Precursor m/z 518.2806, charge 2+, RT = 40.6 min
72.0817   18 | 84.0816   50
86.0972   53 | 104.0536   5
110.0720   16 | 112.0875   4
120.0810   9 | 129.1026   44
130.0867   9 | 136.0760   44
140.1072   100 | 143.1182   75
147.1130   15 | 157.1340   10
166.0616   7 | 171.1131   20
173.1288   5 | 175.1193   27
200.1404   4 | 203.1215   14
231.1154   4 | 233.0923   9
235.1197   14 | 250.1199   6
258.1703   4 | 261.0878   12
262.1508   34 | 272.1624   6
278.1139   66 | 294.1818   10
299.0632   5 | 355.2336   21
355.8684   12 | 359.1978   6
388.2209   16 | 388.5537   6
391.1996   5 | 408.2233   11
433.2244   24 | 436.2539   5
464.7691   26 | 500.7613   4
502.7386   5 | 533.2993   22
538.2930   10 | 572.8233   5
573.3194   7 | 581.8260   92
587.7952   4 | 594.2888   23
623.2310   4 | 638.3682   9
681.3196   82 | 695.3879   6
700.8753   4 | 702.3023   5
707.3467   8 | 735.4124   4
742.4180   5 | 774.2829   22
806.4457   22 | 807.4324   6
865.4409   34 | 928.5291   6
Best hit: GLK(+56.03)SGENFK [90%]
Modifications: propionylation on K3
Elemental formula: C46H74N12O15
Theoretical neutral mass: 1034.5397 Da
Mass error: +6.7 ppm
Matched intensity: 40%
Protein: Electron transfer flavoprotein subunit alpha, mitochondrial (ETFA, P13804)
Neutral mass: 1034.547 Da
Order not fixed by the main ion series: G1-L2, G5-E6
Assigned peaks:
* 681.3196 = y6
* 143.1182 = a2
* 86.0972 = immonium L/I
* 84.0816 = immonium K-NH3
* 129.1026 = y1-H2O
* 865.4409 = y7
* 433.2244 = y7²⁺
* 594.2888 = y5
* 355.2336 = b3
* 171.1131 = b2
* 147.1130 = y1
* 408.2233 = y3
* 294.1818 = y2
* 130.0867 = y1-NH3
* 120.0810 = immonium F
* 391.1996 = y3-NH3

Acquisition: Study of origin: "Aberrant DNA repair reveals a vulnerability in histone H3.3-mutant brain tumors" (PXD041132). The sample analysed here came from Homo sapiens. Conditions of this sample: strain: U2OS; material: cells (histone gel bands from total extract). Protease: trypsin. The peptide ions were fragmented by HCD; the mass spectrometer was Q Exactive HF.